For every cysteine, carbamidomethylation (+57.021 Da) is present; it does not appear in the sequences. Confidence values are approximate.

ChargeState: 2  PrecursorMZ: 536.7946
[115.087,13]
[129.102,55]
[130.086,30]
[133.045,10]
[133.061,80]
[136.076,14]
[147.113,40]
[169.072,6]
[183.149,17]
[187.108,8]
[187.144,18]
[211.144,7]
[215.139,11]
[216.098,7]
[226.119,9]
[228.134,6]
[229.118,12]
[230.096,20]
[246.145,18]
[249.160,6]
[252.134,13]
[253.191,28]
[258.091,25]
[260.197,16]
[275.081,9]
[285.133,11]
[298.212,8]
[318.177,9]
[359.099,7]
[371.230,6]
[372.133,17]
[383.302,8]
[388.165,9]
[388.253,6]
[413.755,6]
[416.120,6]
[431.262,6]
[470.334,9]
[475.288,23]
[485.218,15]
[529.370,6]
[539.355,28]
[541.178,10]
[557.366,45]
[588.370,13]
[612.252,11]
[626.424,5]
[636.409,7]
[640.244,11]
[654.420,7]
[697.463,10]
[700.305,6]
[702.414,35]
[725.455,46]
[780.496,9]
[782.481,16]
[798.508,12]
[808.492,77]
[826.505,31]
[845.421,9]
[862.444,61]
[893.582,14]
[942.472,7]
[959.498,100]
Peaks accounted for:
- y1-18, 129.102
- y1-17, 130.086
- y1, 147.113
- a2, 183.149
- b2, 211.144
- y2, 260.197
- y3-17, 371.230
- int. PCN, 372.133
- int. CNL, 388.165
- y3, 388.253
- y4, 475.288
- b4, 485.218
- y5, 588.370
- int. PCNLSQ, 700.305
- y6, 702.414
- y7-17, 845.421
- y7, 862.444
- y8-17, 942.472
- y8, 959.498
Proposed peptides:
  LPCNLSQLK | very strong, 99%
Mods: only the fixed ones | Theoretical neutral mass: 1071.5747 Da | Mass error: -0.0 ppm | Explained intensity: 39% | Residues whose order the peaks leave open: none

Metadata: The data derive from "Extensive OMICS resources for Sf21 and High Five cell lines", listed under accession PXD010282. The study covers Spodoptera frugiperda and Trichoplusia ni. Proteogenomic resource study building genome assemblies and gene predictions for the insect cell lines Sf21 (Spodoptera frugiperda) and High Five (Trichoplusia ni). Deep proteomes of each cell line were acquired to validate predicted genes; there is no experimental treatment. Experimental condition: strain: Sf21; material: cells; extract: tryptic peptides, high pH reversed-phase prefractionated; method: MaxQuant Andromeda peak list, HCD FTMS. The protease here was trypsin. The software merged each recognised isotope cluster into one peak at charge 1.